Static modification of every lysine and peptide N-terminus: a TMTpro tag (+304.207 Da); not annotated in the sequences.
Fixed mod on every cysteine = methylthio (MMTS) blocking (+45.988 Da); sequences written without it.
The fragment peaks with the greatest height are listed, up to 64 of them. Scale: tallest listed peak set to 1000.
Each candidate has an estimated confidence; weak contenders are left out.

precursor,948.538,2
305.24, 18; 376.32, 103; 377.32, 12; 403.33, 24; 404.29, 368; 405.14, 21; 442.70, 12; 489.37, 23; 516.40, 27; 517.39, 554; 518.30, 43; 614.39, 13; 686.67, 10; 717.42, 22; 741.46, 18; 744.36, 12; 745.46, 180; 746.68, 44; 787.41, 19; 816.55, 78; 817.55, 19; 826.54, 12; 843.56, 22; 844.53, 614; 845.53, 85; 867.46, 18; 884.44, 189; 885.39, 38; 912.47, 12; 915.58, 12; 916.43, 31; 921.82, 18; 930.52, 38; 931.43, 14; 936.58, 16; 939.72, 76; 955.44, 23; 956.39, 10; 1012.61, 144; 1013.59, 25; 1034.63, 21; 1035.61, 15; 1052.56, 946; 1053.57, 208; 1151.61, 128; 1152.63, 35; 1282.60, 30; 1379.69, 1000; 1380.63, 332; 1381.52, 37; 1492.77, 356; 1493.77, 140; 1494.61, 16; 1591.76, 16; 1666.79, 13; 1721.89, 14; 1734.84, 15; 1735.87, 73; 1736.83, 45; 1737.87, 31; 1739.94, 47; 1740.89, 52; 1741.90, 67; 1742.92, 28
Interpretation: VLPMVPAPPGSSAAAAR
Certainty: 99%
Modified residues: only the fixed ones; Calculated monoisotopic mass: 1895.0623 Da; Bond coverage: 7 of 16; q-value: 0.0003; Source protein: Tripartite motif-containing protein 67 (TRIM67, Q6ZTA4); Order taken from the database: P8-R17
Fragment assignments:
- 376.32: a1
- 404.29: b1
- 405.14: b1 isotope
- 489.37: a2
- 517.39: b2
- 518.30: b2 isotope
- 614.39: b3
- 717.42: a4
- 745.46: b4
- 816.55: a5
- 826.54: b5-18
- 844.53: b5
- 845.53: b5 isotope
- 884.44: y10
- 885.39: y10 isotope
- 939.72: p-18^2
- 955.44: y11
- 956.39: y11 isotope
- 1012.61: b7
- 1013.59: b7 isotope
- 1034.63: y12-18
- 1052.56: y12
- 1053.57: y12 isotope
- 1151.61: y13
- 1152.63: y13 isotope
- 1282.60: y14
- 1379.69: y15
- 1380.63: y15 isotope
- 1492.77: y16
- 1493.77: y16 isotope

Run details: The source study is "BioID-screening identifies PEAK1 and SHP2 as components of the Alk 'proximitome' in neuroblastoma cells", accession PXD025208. The analysed material came from Homo sapiens. Sample details: strain: neuroblastoma cell line expressing inducible ALK-BirA*; material: cells; extract: streptavidin pull-down of biotinylated proteins. The peptides result from digestion with trypsin. Instrument = Orbitrap Fusion Lumos; fragmentation = CID. Fragments were measured at unit resolution, so match them within 0.5 m/z.